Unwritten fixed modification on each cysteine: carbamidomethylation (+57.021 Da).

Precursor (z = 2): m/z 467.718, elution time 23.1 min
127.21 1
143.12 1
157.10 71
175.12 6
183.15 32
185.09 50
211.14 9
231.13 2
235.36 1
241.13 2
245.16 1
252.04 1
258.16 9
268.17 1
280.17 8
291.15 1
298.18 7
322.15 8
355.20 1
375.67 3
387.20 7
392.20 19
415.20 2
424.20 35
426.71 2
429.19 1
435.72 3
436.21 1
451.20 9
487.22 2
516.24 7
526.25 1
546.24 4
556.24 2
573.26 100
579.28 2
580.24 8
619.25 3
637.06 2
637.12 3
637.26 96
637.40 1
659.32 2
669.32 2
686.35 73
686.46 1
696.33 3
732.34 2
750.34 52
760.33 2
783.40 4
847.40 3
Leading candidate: SPLGEEM[+15.9949]R
Estimated confidence: high
Alternative assignments: -
PTMs: oxidation on M7
Elemental formula: C37H63N11O15S
Theoretical neutral mass: 933.4226 Da
Cleavages seen: 7 of 7
From protein: Apolipoprotein A-I (APOA1, P02647)
Residues: 166-173
Protein's organism: Homo sapiens
Precursor neutral mass: 933.421 Da
Order not fixed by the main ion series: none
Peak identities:
157.10: a(2)
175.12: y(1)
183.15: internal PL-CO
185.09: b(2)
211.14: internal PL
258.16: y(2)-CH4SO
268.17: internal PLG
280.17: b(3)-H2O
298.18: b(3)
322.15: y(2)
355.20: b(4)
375.67: y(6)²⁺
387.20: y(3)-CH4SO
392.20: y(7)-CH4SO²⁺
415.20: y(7)-H2O²⁺
424.20: y(7)²⁺
435.72: precursor-CH4SO²⁺
451.20: y(3)
516.24: y(4)-CH4SO
526.25: internal PLGEE
573.26: y(5)-CH4SO
580.24: y(4)
619.25: y(5)-H2O
637.26: y(5)
686.35: y(6)-CH4SO
732.34: y(6)-H2O
750.34: y(6)
783.40: y(7)-CH4SO
847.40: y(7)

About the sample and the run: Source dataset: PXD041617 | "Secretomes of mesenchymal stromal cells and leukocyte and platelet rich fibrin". The sample is from Homo sapiens. Sample conditions: material: L-PRF conditioned medium; extract: conditioned medium, 3 kDa ultrafiltration. Protein digestion was performed with trypsin. Instrument used: LTQ Orbitrap Elite. Fragmentation used: HCD.